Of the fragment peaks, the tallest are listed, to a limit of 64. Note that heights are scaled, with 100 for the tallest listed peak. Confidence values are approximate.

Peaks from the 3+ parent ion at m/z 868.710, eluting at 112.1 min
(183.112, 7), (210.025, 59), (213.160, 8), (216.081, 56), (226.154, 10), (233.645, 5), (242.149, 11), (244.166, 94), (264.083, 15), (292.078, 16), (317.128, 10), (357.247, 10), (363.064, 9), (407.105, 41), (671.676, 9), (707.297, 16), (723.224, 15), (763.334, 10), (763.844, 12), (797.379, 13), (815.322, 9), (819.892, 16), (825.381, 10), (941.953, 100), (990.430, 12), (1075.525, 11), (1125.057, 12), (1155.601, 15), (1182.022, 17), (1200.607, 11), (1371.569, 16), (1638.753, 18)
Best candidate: C(cam)MDC(cam)GVPFC(cam)QGHSGC(cam)PLGNIIPK
Confidence: 90%
Runners-up: n/a
Mods: carbamidomethylation on C1, carbamidomethylation on C4, carbamidomethylation on C9 and carbamidomethylation on C15
Chemical formula: C108H170N32O33S5
Bonds covered: 6 of 22
Organism: Caenorhabditis elegans
Observed mass: 2603.108 Da
Peaks accounted for: y2 +PK = 244.166 | y3 +I = 357.247 | y11 = 1155.601 | b2 +C(cam)M = 292.078 | b3 +D = 407.105 | b6 +C(cam)GV = 723.224 | y2-H2O = 226.154 | a2 = 264.083 | C(cam)GV internal = 317.128

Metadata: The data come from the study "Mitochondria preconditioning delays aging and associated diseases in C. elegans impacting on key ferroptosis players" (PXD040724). Taxon: Caenorhabditis elegans. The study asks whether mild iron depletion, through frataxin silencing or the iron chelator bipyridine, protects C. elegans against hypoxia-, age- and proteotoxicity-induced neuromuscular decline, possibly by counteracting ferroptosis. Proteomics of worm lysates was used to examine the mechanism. Experimental condition: material: whole worms; extract: tryptic digest of worm lysate. The peptides result from digestion with trypsin. Instrument = Q Exactive.